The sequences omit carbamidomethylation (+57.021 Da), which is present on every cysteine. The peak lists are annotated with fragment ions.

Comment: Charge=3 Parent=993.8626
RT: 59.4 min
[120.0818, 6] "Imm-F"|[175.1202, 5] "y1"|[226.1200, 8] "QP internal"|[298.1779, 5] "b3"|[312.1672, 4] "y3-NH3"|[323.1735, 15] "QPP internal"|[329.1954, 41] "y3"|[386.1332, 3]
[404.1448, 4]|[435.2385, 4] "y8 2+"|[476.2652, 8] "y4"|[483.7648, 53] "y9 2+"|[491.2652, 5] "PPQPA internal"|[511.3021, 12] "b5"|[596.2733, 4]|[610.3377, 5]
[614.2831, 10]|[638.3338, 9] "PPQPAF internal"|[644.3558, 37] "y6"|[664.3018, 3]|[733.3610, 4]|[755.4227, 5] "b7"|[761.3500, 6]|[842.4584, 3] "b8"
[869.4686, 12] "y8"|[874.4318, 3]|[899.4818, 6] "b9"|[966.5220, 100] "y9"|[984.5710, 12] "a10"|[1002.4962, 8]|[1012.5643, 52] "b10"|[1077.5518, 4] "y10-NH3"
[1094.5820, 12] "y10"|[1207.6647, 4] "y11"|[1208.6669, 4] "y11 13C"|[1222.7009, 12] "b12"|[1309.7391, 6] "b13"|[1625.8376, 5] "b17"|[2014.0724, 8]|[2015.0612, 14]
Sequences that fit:
1. [Acetyl]-AALGRPFSGLPLSGGSDFLQPPQPAFPGR | almost certain
PTMs: acetylation on the N-terminus | Intensity explained: 86% | Source protein: Coiled-coil domain-containing protein 117 (CCDC117, Q8IWD4) | Organism: Homo sapiens | Measured neutral mass: 2978.566 Da | Residues whose order the peaks leave open: A1-L3, G4-R5, P6-F7, P11-L12, G14-D17, P22-Q23, P24-A25, P27-G28

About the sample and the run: Sampled organism(s): Homo sapiens. Proteins were subjected to digestion with trypsin. Fragmentation mode: HCD.